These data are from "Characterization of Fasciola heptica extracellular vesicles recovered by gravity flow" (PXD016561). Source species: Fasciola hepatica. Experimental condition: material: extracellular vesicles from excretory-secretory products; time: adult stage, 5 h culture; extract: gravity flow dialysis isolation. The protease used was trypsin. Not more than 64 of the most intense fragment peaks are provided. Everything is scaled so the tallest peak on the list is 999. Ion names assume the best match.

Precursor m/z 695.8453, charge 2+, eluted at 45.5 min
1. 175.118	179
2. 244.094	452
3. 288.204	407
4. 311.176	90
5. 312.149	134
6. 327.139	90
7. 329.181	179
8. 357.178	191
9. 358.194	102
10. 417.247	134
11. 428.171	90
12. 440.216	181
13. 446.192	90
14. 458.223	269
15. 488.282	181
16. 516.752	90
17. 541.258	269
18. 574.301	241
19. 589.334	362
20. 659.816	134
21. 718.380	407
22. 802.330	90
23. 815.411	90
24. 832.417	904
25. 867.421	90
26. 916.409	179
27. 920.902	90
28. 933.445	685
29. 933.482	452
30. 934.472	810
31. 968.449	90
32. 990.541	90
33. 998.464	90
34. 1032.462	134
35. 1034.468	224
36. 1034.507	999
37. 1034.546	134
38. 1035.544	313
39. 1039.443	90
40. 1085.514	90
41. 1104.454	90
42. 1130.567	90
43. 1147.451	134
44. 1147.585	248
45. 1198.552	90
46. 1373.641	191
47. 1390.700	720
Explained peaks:
175.118	y1
288.204	y2
417.247	y3
488.282	y4
589.334	y5
718.380	y6
832.417	y7
933.482	y8
1034.507	y9
1147.585	y10
574.301	y10++
244.094	b3
357.178	b4
458.223	b5
1130.567	y10-NH3
440.216	b5-H2O
541.258	b6-H2O
1198.552	b12-H2O
329.181	a4
446.192	internal TTNE
Peptide: GGELTTNETAELR (almost certain)
Explained intensity: 55% | Bonds covered: 10 of 12 | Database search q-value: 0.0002 | Organism: Fasciola hepatica